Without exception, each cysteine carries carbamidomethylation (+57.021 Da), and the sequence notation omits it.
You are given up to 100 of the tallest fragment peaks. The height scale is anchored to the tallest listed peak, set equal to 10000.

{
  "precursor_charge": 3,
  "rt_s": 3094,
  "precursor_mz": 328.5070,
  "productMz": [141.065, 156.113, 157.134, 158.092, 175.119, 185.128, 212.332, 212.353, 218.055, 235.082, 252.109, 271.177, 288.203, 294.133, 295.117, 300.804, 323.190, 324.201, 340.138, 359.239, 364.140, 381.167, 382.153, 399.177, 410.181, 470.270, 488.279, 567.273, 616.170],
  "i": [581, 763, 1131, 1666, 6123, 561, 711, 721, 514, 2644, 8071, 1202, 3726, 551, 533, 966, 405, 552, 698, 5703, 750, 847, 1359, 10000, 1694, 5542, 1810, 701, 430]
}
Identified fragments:
y1 +R 175.12
y2 +L 288.20
y3 +A 359.24
y4 +E 488.28
b2 +NH 252.11
b3 +F 399.18
y1-NH3 158.09
y2-NH3 271.18
y4-H2O 470.27
b2-NH3 235.08
b3-H2O 381.17
b3-NH3 382.15
AL-CO internal 157.13
AL internal 185.13
Sequence: NHFPEALR
Probability correct: 0.99
Calculated monoisotopic mass: 982.4985 Da | Matched intensity: 83% | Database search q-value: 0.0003 | Observed mass: 982.499 Da | Residues whose order the peaks leave open: N1-H2

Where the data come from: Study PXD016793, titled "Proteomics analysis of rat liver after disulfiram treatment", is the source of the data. The specimen is from Rattus norvegicus. Recorded for this sample: strain: Sprague-Dawley; material: liver; treatment: none (standard diet alone); dose: 0 mg/kg body weight; medium: standard diet; time: 12 weeks. Digestion: trypsin. Instrument and fragmentation method: Q Exactive, HCD.